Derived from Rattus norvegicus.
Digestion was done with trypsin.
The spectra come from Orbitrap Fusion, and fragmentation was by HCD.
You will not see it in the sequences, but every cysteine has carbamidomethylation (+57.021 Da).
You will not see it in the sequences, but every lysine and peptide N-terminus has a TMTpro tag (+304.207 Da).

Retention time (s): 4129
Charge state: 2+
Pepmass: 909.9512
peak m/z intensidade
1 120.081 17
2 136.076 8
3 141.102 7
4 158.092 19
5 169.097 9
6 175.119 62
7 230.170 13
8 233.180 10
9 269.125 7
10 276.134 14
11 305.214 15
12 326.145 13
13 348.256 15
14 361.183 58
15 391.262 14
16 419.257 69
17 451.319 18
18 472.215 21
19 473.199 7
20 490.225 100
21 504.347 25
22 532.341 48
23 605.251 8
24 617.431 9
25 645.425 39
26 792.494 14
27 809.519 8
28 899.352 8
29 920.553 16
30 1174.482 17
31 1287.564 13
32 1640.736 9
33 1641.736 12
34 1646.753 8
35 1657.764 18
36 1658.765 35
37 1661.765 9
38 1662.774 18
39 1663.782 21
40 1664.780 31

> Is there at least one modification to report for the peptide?
No, none.

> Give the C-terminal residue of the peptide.
The residue is arginine (R).

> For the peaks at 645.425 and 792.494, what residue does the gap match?
The gap equals 147.069 and corresponds to phenylalanine (F), which has a residue mass of 147.068.

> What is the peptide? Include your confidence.
NLIFQMYDEGER 99%

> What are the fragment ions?
immonium F (120.081), immonium Y (136.076), y1-NH3 (158.092), y1 (175.119), FQ internal (276.134), intact tag (305.214), y3 (361.183), a1 (391.262), b1 (419.257), y4-H2O (472.215), y4-NH3 (473.199), y4 (490.225), a2 (504.347), b2 (532.341), y5 (605.251), a3 (617.431), b3 (645.425), b4 (792.494), y7 (899.352), b5 (920.553), y9 (1174.482), y10 (1287.564)

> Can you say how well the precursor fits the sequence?
With a calculated m/z of 909.9544, the error comes to -3.5 ppm.

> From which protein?
Structural maintenance of chromosomes flexible hinge domain containing 1 (Smchd1, A0A8I6GAU4), residues 1154 to 1165.

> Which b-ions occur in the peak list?
b1, b2, b3, b4 and b5.

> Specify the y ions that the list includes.
y1, y3, y4, y5, y7, y9 and y10.